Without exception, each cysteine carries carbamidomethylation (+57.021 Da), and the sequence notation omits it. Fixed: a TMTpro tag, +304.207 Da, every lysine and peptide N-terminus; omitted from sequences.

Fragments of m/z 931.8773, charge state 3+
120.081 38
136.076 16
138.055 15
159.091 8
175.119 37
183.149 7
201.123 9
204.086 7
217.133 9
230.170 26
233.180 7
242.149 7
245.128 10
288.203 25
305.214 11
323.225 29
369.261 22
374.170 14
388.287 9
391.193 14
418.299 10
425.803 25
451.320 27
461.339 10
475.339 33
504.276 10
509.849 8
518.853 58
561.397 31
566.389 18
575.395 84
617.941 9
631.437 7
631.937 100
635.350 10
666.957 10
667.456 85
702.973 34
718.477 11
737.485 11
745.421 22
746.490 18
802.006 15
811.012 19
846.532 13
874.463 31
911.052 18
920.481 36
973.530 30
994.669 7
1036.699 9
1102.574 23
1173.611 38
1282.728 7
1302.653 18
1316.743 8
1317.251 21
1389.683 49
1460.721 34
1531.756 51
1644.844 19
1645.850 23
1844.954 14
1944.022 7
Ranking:
1. KIVSLLAASEAEVEQLLSER: 0.99
Molecular formula: C111[13C]14H215N27[15N]4O39
Monoisotopic mass: 2792.6145 Da
Share of listed intensity explained: 72%
Bonds covered: 17 of 19
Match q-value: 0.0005
Protein match: Legumain (LGMN, Q99538)
Measured neutral mass: 2792.610 Da
Peak annotations: 175.12 y1, 201.12 internal-SL, 242.15 internal-QL, 305.21 whole tag, 369.26 b1^2, 374.17 y3-NH3, 391.19 y3, 425.80 b2^2, 475.34 b3^2, 504.28 y4, 509.85 b4-H2O^2, 518.85 b4^2, 566.39 b5-H2O^2, 575.40 b5^2, 631.94 b6^2, 667.46 b7^2, 702.97 b8^2, 737.49 b9-H2O^2, 745.42 y6, 746.49 b9^2, 802.01 b10-H2O^2, 811.01 b10^2, 846.53 b11^2, 874.46 y7, 911.05 b12^2, 973.53 y8, 1036.70 b4, 1102.57 y9, 1173.61 y10, 1302.65 y11, 1389.68 y12, 1460.72 y13, 1531.76 y14, 1644.84 y15, 1645.85 y15 isotope, 1844.95 y17, 1944.02 y18

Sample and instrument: Organism: Homo sapiens. Proteins were subjected to digestion with trypsin. Precursors were fragmented using HCD; instrument: Orbitrap Exploris 480.